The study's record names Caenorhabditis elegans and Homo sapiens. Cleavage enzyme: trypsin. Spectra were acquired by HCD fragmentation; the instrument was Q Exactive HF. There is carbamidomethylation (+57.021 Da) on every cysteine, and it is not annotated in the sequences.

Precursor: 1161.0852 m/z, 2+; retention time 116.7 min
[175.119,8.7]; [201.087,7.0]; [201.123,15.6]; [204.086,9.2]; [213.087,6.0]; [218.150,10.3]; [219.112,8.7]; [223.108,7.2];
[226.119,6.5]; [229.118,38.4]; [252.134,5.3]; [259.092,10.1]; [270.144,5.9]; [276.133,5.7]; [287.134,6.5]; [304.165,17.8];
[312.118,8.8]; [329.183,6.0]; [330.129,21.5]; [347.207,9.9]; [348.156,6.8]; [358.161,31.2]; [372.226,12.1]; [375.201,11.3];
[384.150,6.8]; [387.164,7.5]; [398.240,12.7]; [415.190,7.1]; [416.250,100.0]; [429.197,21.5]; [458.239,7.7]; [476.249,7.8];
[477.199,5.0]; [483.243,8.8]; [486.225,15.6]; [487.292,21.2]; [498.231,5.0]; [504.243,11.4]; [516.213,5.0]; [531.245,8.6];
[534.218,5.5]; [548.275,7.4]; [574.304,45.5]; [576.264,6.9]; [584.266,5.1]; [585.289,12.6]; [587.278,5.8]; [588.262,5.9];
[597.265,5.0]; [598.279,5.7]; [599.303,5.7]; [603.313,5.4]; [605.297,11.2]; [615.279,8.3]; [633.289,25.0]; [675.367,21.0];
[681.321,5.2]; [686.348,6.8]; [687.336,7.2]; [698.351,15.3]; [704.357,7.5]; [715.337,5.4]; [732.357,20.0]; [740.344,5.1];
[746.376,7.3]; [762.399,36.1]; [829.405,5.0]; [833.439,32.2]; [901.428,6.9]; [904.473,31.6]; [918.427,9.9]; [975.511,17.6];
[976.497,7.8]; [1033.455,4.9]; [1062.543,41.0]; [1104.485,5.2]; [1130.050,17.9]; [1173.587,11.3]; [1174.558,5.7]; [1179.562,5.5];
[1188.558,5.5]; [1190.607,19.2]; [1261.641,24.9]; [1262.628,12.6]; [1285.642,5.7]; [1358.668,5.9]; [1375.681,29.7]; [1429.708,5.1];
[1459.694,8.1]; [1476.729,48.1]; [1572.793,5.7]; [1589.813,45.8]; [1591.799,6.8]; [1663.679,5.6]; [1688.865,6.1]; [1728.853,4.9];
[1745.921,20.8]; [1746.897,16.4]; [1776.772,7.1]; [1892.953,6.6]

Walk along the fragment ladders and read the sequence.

The precursor, m/z 1161.0852 with charge state 2+, has neutral mass 2320.156 Da.

Here is the y series, read from the C-terminus and starting from water plus a proton (19.018):
y2 218.150: +199.132 = a gap that may be A + K (this step gives no order)
y4 416.250: +198.100 = a gap that may be P + T (this step gives no order)
y5 487.292: +71.042 = A
y7 675.367: +188.075 = a gap that may be G + M, or S + T (this step gives no order)
y8 762.399: +87.032 = S
y9 833.439: +71.040 = A
y10 904.473: +71.034 = A
y11 975.511: +71.038 = A
y12 1062.543: +87.032 = S
y13 1190.607: +128.064 = Q
y14 1261.641: +71.034 = A
y15 1375.681: +114.040 = N
y16 1476.729: +101.048 = T
y17 1589.813: +113.084 = L/I
Remainder from the last y ion to MH+: 731.35 = a stretch that the mass alone does not identify

From the N-terminus, the b series, with one proton (1.007) as its origin:
b2 229.118: +228.111 = a gap that may be D + L/I, or E + V, or M + P (this step gives no order)
b3 358.161: +129.043 = E
b4 429.197: +71.036 = A
b5 576.264: +147.067 = F
b6 633.289: +57.025 = G
b7 732.357: +99.068 = V

These singly charged ions give only part of the sequence: (228.111 Da)EAFGVLTNAQSAAAS(188.075 Da)A(198.100 Da)(199.132 Da). Each L may be isoleucine.

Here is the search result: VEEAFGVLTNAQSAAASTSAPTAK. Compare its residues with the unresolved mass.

VE weighs 228.111, for the gap of 228.111.
TS weighs 188.080, for the gap of 188.075.
PT weighs 198.100, for the gap of 198.100.
AK weighs 199.132, for the gap of 199.132.
The peptide's calculated mass is 2320.155 Da.

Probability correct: 99%
Fragment annotation:
| m/z | ion |
|---|---|
| 416.250 | y4 |
| 1476.729 | y16 |
| 1589.813 | y17 |
| 1062.543 | y12 |
| 229.118 | b2 |
| 762.399 | y8 |
| 833.439 | y9 |
| 904.473 | y10 |
| 358.161 | b3 |
| 1375.681 | y15 |
| 633.289 | b6 |
| 1261.641 | y14 |
| 330.129 | EEA internal |
| 429.197 | b4 |
| 487.292 | y5 |
| 675.367 | y7 |
| 732.357 | b7 |
| 1190.607 | y13 |
| 304.165 | FGV internal |
| 975.511 | y11 |
| 201.123 | a2 |
| 398.240 | y4-H2O |
| 375.201 | AFGV internal |
| 605.297 | a6 |
| 218.150 | y2 |
| 259.092 | EE internal |
| 312.118 | EEA-H2O internal |
| 219.112 | AF internal |
| 615.279 | b6-H2O |
| 1459.694 | y16-NH3 |
| 704.357 | a7 |
| 548.275 | a5 |
| 415.190 | TNAQ internal |
| 201.087 | EA internal |
| 576.264 | b5 |
| 348.156 | EAF internal |
| 287.134 | TNA internal |
| 329.183 | LTN internal |
| 270.144 | APT internal |
| 276.133 | AFG internal |
| 1572.793 | y17-NH3 |
| 252.134 | APT-H2O internal |
| 477.199 | EEAF internal |